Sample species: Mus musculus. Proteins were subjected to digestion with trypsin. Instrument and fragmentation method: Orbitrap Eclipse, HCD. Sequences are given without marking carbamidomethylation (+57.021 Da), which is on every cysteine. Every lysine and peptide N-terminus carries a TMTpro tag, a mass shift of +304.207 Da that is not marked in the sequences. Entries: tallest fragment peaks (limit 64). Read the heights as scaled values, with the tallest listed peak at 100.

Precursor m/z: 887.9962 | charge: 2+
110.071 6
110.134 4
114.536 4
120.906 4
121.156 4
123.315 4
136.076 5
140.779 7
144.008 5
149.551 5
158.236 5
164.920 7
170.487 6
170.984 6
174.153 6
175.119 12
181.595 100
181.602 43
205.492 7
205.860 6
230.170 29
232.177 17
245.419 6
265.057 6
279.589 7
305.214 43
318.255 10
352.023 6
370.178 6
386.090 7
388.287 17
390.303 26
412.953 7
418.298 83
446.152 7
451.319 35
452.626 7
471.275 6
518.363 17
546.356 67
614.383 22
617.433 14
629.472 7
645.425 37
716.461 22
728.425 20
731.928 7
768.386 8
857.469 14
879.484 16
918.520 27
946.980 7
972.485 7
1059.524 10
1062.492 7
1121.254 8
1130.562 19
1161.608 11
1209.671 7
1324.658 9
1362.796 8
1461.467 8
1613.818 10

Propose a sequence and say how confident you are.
{"LQVASDENYK": "99%"}

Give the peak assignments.
136.08 imm(Y), 305.21 intact tag, 390.30 a1, 418.30 b1, 446.15 internal SDEN, 451.32 y1, 518.36 a2, 546.36 b2, 614.38 y2, 617.43 a3, 645.43 b3, 716.46 b4, 728.43 y3, 857.47 y4, 879.48 prec-NH3^2, 918.52 b6, 1059.52 y6, 1130.56 y7, 1161.61 b8, 1324.66 b9

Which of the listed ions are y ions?
y1, y2, y3, y4, y6 and y7.

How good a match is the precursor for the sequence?
The m/z calculates to 887.9952, so the error is +1.1 ppm.

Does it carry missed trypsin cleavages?
The peptide contains none.

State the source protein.
Spectrin alpha chain, non-erythrocytic 1 (Sptan1, P16546), residues 64 to 73.